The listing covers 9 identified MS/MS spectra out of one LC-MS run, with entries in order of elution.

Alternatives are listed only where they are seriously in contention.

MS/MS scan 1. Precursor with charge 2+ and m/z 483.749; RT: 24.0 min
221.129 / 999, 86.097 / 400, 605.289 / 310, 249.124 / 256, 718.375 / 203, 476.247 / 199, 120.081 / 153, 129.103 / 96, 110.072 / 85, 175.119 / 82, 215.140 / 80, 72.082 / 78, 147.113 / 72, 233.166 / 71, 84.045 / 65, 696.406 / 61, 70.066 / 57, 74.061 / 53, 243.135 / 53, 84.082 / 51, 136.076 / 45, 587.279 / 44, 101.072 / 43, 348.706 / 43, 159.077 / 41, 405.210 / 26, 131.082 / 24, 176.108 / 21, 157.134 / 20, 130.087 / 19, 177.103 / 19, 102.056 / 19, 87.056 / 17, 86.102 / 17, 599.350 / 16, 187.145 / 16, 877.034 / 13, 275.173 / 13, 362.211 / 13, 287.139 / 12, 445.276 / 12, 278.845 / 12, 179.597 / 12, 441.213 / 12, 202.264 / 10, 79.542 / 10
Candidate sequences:
  TFIEATER	99%
Peak assignments: a1 at 74.061 | imm E-H2O at 84.045 | imm L/I at 86.097 | imm E at 102.056 | imm F at 120.081 | y1 at 175.119 | int(IE-CO) at 215.140 | a2 at 221.129 | int(IE) at 243.135 | b2 at 249.124 | b3 at 362.211 | y3 at 405.210 | y4 at 476.247 | y5-H2O at 587.279 | y5 at 605.289 | y6 at 718.375

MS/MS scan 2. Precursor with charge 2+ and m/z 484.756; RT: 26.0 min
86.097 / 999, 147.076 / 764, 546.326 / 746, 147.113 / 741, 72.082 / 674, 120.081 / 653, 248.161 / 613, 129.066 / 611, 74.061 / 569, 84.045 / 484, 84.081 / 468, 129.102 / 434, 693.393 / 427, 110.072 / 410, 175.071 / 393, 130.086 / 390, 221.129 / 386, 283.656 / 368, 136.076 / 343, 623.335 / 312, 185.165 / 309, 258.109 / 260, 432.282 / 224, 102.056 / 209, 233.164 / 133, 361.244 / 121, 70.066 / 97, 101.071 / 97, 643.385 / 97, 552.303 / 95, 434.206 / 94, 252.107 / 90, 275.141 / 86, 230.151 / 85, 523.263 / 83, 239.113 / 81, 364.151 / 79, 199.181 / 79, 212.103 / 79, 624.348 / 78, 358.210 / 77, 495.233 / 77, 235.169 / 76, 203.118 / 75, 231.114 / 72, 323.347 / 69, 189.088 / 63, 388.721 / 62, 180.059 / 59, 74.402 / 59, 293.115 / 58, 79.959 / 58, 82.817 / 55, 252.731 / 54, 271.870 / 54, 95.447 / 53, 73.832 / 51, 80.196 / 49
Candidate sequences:
  SSTFNALTK	99%
Peak assignments: imm T at 74.061 | imm K-NH3 at 84.081 | imm L/I at 86.097 | imm F at 120.081 | y1-H2O at 129.102 | y1-NH3 at 130.086 | a2 at 147.076 | y1 at 147.113 | b2 at 175.071 | int(ST) at 189.088 | y2-H2O at 230.151 | y2 at 248.161 | b3-H2O at 258.109 | y3 at 361.244 | y7-H2O^2 at 388.721 | y4 at 432.282 | int(TFNA) at 434.206 | y5 at 546.326 | y6 at 693.393

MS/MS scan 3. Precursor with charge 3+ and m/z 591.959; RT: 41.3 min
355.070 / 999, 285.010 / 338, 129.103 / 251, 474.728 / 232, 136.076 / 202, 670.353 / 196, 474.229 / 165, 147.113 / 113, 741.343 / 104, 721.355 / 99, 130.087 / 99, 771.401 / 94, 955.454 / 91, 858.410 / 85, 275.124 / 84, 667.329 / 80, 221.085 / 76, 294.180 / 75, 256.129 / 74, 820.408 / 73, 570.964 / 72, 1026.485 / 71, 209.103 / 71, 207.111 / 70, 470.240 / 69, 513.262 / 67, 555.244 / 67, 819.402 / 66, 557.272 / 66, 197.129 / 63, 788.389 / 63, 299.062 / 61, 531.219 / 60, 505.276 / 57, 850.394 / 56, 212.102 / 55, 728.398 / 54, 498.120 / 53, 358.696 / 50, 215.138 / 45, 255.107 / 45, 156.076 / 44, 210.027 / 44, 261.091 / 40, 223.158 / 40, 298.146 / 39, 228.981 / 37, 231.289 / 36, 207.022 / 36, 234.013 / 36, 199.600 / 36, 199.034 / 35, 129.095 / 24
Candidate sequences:
  DRLTVSM[+15.9949]PHSEPNFK	90%
Peak assignments: y1-H2O at 129.103 | y1-NH3 at 130.087 | y1 at 147.113 | b2-NH3 at 255.107 | y2 at 294.180 | y4 at 505.276 | y6 at 721.355 | b7 at 819.402 | y7 at 858.410 | y8 at 955.454

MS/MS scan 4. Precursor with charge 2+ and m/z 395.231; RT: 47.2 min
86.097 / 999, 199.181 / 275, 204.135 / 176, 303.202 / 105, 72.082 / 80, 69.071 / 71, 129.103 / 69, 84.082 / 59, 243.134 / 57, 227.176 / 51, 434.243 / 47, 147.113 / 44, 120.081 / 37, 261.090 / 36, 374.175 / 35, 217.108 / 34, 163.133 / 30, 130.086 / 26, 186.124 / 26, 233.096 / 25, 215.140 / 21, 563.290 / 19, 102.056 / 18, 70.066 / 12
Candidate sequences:
  ILEMGVK	90%
  ILEMVGK	5%
These differ by one swap of neighbours.
Peak assignments, taking the likeliest candidate: imm V at 72.082 | imm K-NH3 at 84.082 | imm L/I at 86.097 | imm E at 102.056 | y1-H2O at 129.103 | y1-NH3 at 130.086 | y1 at 147.113 | a2 at 199.181 | int(LE-CO) at 215.140 | b2 at 227.176 | int(EM-CO) at 233.096 | int(LE) at 243.134 | int(EM) at 261.090 | y3 at 303.202 | int(LEM) at 374.175 | y4 at 434.243 | y5 at 563.290

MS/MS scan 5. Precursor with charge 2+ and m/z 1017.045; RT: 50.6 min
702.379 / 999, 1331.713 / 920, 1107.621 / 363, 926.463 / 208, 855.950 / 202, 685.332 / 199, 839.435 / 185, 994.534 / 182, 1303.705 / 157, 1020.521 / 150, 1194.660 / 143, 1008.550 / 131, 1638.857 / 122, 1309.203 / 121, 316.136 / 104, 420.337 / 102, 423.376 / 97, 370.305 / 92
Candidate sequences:
  LGGDRGEPIVISHPNSVSAK	90%
Peak assignments: b7 at 685.332 | y7 at 702.379 | y8 at 839.435 | b17-H2O^2 at 855.950 | y9 at 926.463 | b10 at 994.534 | b11 at 1107.621 | b12 at 1194.660 | b13 at 1331.713

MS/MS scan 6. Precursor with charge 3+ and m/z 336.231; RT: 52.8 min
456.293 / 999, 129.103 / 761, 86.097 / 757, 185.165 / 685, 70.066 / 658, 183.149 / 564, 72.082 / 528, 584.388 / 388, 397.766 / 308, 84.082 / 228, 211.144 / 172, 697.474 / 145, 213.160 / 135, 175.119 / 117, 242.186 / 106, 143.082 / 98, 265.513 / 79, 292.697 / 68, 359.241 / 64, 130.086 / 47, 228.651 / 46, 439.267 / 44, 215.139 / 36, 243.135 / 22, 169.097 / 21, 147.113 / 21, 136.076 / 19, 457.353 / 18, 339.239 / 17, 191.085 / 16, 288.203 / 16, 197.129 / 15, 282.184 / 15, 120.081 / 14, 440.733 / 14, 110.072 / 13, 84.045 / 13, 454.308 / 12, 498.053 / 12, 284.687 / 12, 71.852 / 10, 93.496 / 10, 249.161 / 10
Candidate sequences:
  VLPLKPALR	99%
Peak assignments: imm P at 70.066 | imm V at 72.082 | imm K-NH3 at 84.082 | imm L/I at 86.097 | int(PA) at 169.097 | y1 at 175.119 | int(LP-CO) at 183.149 | a2 at 185.165 | int(LP) at 211.144 | b2 at 213.160 | y4^2 at 228.651 | int(LK) at 242.186 | y7^3 at 265.513 | int(PAL) at 282.184 | y2 at 288.203 | y5^2 at 292.697 | int(PLK) at 339.239 | y3 at 359.241 | y7^2 at 397.766 | y4-NH3 at 439.267 | y8^2 at 454.308 | y4 at 456.293 | y5 at 584.388 | y6 at 697.474

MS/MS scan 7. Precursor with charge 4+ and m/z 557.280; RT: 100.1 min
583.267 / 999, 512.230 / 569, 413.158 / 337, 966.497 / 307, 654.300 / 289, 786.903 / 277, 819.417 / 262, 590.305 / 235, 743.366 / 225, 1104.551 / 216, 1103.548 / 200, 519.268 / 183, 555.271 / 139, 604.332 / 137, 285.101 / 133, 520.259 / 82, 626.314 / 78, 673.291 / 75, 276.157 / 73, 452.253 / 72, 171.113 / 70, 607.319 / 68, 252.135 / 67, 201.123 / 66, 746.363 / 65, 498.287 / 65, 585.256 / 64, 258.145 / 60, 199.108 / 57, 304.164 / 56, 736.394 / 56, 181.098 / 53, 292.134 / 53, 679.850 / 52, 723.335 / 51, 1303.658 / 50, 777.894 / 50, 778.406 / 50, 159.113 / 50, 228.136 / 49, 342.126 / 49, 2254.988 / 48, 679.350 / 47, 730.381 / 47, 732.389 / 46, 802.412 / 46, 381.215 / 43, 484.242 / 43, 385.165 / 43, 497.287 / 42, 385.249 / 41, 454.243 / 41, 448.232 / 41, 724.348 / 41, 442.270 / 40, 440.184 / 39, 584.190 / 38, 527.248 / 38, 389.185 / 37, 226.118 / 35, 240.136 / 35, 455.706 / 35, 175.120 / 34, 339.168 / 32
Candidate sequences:
  HM[+15.9949]GAVAAPTASLHFSQNTLEK	99%
Peak assignments: int(AV) at 171.113 | int(PT-H2O) at 181.098 | int(PT) at 199.108 | int(SL) at 201.123 | int(GAV) at 228.136 | int(AAP) at 240.136 | y2-H2O at 258.145 | y2 at 276.157 | b2 at 285.101 | b6^2 at 292.134 | b3 at 342.126 | a4 at 385.165 | b4 at 413.158 | b5-CH4SO at 448.232 | b5 at 512.230 | b6-CH4SO at 519.268 | a6 at 555.271 | b6 at 583.267 | b7-CH4SO at 590.305 | y5 at 604.332 | int(PTASLH) at 607.319 | b7 at 654.300 | y12-NH3^2 at 679.350 | y12-NH3^2 13C at 679.850 | y6 at 732.389 | y14-H2O^2 at 777.894 | y14-NH3^2 at 778.406 | y14^2 at 786.903 | y7 at 819.417 | y8 at 966.497 | y9 at 1103.548 | y9 13C at 1104.551 | y11 at 1303.658

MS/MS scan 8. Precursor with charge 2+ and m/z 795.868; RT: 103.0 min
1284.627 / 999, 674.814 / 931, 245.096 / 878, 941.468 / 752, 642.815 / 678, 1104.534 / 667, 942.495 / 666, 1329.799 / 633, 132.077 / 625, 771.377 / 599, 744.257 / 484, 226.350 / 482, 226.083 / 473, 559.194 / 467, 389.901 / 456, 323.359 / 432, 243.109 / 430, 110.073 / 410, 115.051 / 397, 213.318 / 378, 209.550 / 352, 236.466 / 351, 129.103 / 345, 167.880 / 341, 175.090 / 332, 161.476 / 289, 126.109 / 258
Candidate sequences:
  NQPM[+15.9949]YGLGVM[+15.9949]TGYK	90%
Peak assignments: b2-NH3 at 226.083 | b2 at 243.109 | y12-CH4SO^2 at 642.815 | y12^2 at 674.814 | y7 at 771.377 | y9 at 941.468 | y10 at 1104.534 | y12-CH4SO at 1284.627

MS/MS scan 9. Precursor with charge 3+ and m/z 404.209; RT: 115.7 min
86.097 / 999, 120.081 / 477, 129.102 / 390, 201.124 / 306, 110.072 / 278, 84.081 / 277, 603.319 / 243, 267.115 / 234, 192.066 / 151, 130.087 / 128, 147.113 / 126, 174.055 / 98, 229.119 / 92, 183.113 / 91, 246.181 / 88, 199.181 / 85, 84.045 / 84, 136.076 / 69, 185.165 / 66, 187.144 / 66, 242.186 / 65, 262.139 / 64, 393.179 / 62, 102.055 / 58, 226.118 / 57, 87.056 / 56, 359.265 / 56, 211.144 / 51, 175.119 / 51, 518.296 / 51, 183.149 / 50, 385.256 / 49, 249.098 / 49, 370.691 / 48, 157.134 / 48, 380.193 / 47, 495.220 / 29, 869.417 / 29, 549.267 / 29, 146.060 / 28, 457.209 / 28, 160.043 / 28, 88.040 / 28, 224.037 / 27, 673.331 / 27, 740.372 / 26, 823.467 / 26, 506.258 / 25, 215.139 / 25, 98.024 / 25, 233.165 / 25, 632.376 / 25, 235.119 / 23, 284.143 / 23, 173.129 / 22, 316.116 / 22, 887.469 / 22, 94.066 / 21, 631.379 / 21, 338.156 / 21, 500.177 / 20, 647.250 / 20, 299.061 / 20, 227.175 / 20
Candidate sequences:
  LDIEHPLMDK	99%
Peak assignments: imm E-H2O at 84.045 | imm K-NH3 at 84.081 | imm L/I at 86.097 | imm D at 88.040 | imm E at 102.055 | imm H at 110.072 | y1-H2O at 129.102 | y1-NH3 at 130.087 | y1 at 147.113 | int(PL-CO) at 183.149 | a2 at 201.124 | int(PL) at 211.144 | b2 at 229.119 | int(HP) at 235.119 | y2 at 262.139 | y6^2 at 370.691 | int(IEH) at 380.193 | y3 at 393.179 | int(PLMD) at 457.209 | int(DIEH) at 495.220 | y4 at 506.258 | y9^2 at 549.267 | y5 at 603.319 | y6 at 740.372 | y7 at 869.417

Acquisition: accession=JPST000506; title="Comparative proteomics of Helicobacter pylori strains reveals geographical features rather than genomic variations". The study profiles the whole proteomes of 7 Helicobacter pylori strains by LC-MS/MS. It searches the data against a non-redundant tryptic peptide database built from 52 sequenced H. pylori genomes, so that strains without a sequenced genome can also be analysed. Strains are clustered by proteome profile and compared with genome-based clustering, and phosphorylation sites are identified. The digest was prepared with trypsin.